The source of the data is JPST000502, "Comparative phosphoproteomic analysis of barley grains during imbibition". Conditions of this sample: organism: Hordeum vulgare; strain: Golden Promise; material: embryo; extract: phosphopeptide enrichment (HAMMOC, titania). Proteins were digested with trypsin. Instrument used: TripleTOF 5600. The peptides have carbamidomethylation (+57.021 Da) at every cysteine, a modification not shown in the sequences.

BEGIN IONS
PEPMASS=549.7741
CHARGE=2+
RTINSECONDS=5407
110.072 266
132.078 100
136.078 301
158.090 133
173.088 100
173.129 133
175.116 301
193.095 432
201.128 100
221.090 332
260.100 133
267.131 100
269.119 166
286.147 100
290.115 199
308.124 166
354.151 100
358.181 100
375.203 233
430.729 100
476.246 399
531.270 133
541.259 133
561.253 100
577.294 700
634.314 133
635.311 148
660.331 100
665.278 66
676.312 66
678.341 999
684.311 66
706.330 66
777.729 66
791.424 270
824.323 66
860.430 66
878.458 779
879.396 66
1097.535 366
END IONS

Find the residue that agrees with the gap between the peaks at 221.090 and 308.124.
The distance between the peaks is 87.034, which fits the residue mass of serine (S), 87.032.

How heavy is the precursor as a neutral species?
Result 1097.534 Da; calc: (m/z − 1.00728) × 2.

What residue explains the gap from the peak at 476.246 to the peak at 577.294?
The separation is 101.048, consistent with threonine (T) at residue mass 101.048.

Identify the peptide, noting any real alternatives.
GYSLTTTAER, probability 99%

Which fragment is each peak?
175.116: y1, 375.203: y3, 476.246: y4, 577.294: y5, 678.341: y6, 791.424: y7, 878.458: y8, 221.090: b2, 308.124: b3, 158.090: y1-NH3, 286.147: y2-H2O, 660.331: y6-H2O, 430.729: y8-H2O++, 290.115: b3-H2O, 193.095: a2, 541.259: precursor-NH3++, 136.078: Y immonium